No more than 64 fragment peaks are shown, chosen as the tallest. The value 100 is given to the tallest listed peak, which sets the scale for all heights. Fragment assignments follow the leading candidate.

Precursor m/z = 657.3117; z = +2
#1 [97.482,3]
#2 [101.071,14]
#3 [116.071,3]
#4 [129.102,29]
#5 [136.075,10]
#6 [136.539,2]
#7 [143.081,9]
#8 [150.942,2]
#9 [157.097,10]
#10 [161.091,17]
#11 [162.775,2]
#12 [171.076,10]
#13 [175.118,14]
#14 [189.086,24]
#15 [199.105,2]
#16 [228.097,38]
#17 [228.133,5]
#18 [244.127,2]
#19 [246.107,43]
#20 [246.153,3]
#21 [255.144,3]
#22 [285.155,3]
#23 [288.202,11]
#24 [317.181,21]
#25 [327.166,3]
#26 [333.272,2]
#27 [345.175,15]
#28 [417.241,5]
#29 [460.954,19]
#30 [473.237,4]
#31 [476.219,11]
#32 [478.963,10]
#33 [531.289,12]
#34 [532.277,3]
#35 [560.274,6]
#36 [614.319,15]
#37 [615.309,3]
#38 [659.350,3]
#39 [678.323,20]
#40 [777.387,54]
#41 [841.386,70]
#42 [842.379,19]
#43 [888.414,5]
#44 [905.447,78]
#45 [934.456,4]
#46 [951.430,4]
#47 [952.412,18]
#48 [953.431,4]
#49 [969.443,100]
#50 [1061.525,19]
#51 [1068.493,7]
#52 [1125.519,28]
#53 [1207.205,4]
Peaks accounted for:
| m/z | ion |
|---|---|
| 175.118 | y1 +R |
| 288.202 | y2 +L |
| 417.241 | y3 +E |
| 531.289 | y4 +N |
| 678.323 | y5 +M(+15.99) |
| 841.386 | y6 +Y |
| 969.443 | y7 +Q |
| 1068.493 | y8 +V |
| 1125.519 | y9 +G |
| 189.086 | b2 +TS |
| 246.107 | b3 +G |
| 345.175 | b4 +V |
| 473.237 | b5 +Q |
| 614.319 | y5-64 |
| 777.387 | y6-64 |
| 905.447 | y7-64 |
| 951.430 | y7-18 |
| 952.412 | y7-17 |
| 476.219 | y7-18^2 |
| 1061.525 | y9-64 |
| 171.076 | b2-18 |
| 228.097 | b3-18 |
| 327.166 | b4-18 |
| 161.091 | a2 |
| 317.181 | a4 |
| 129.102 | int GV-28 |
| 157.097 | int GV |
| 228.133 | int VQ |
| 244.127 | int SGV |
| 285.155 | int GVQ |
| 101.071 | immonium Q |
| 136.075 | immonium Y |
Suggested sequence: TSGVQYM(+15.99)NELR
Estimated probability: 65%
Alternatives: TSGVQYM(+15.99)NEIR 30%
The I/L forms fit the peaks equally well.
Neutral mass: 1312.609 Da

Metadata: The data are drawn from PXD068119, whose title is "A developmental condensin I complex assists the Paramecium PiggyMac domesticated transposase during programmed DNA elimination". Source organism: Paramecium tetraurelia. Proteolytic enzyme: trypsin. Measured on timsTOF Pro 2.